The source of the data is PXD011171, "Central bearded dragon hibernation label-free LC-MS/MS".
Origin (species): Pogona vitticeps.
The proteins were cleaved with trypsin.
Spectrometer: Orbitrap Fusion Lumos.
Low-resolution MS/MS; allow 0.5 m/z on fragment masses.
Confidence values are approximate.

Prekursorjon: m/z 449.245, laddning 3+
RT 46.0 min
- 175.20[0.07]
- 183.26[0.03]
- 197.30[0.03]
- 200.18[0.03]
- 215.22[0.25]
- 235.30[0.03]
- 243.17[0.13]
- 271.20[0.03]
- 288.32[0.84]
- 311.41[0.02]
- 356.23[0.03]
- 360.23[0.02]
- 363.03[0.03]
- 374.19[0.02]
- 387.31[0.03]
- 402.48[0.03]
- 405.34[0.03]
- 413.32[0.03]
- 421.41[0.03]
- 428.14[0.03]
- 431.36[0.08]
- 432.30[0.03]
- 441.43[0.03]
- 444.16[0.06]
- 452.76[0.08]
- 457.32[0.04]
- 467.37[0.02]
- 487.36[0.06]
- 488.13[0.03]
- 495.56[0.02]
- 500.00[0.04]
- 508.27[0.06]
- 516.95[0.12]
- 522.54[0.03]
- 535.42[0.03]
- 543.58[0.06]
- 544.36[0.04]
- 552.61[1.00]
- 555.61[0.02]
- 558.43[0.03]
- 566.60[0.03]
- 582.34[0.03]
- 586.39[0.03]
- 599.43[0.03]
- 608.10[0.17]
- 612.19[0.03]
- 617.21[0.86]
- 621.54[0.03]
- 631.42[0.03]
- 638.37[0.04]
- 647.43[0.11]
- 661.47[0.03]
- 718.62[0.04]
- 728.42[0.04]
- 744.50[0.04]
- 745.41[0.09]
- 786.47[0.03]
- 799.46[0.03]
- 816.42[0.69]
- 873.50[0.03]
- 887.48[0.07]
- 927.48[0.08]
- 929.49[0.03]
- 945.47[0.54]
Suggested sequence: LEAQTRPFDLR
Estimated confidence: near certain, 99%
PTMs: none
Elemental formula: C59H96N18O18
Calculated monoisotopic mass: 1344.7150 Da
Explained intensity: 54%
Source protein: Myosin-6 (LOC110087834, A0ABM5EJ37)
Taxon: Pogona vitticeps
Neutral mass: 1344.713 Da
Residues the ladder does not order: Q4-T5, P7-D9
Peak annotations: y1 175.20 | a2 215.22 | b2 243.17 | y2-17 271.20 | y2 288.32 | y6^2 402.48 | y8^2 516.95 | y9^2 552.61 | b10^2 586.39 | y10-18^2 608.10 | y10^2 617.21 | y5 647.43